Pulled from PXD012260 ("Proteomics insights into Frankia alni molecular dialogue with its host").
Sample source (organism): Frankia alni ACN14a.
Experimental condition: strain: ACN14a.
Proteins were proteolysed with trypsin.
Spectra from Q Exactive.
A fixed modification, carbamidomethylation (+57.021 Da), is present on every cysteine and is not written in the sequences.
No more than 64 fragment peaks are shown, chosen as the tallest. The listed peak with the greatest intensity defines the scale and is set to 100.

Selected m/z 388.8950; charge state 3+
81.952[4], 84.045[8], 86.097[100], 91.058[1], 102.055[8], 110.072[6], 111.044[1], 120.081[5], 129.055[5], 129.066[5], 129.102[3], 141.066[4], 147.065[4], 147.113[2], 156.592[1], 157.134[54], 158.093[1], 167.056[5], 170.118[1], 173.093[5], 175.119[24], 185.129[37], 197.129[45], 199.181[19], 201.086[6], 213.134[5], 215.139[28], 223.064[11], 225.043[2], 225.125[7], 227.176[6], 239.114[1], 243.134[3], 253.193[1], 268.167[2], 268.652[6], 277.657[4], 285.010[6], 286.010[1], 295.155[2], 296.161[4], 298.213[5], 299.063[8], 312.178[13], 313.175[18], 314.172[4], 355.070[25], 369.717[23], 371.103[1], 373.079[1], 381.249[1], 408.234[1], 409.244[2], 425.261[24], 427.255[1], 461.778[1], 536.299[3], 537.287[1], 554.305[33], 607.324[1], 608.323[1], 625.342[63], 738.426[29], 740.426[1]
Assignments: y1 at 175.119; y2 at 312.178; y2²⁺ at 156.592; y3 at 425.261; y3²⁺ at 213.134; y4 at 554.305; y4²⁺ at 277.657; y5 at 625.342; y5²⁺ at 313.175; y6 at 738.426; y6²⁺ at 369.717; y8²⁺ at 461.778; b2 at 243.134; b3 at 314.172; b4 at 427.255; b7 at 740.426; y1-NH3 at 158.093; y3-NH3 at 408.234; y4-H2O at 536.299; y4-H2O²⁺ at 268.652; b2-H2O at 225.125; b3-H2O at 296.161; b4-H2O at 409.244; a1 at 102.055; a2 at 215.139; internal-LA-CO at 157.134; internal-AE-CO at 173.093; internal-LA at 185.129; internal-LL-CO at 199.181; internal-AE at 201.086; internal-LL at 227.176; internal-LAL at 298.213; imm(E-H2O) at 84.045; imm(L/I) at 86.097; imm(H) at 110.072
Likeliest peptide: ELALLAELHR - firm
Modifications: none | Chemical formula: C52H89N15O15 | Error: -2.6 ppm | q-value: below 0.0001 | Neutral mass: 1163.663 Da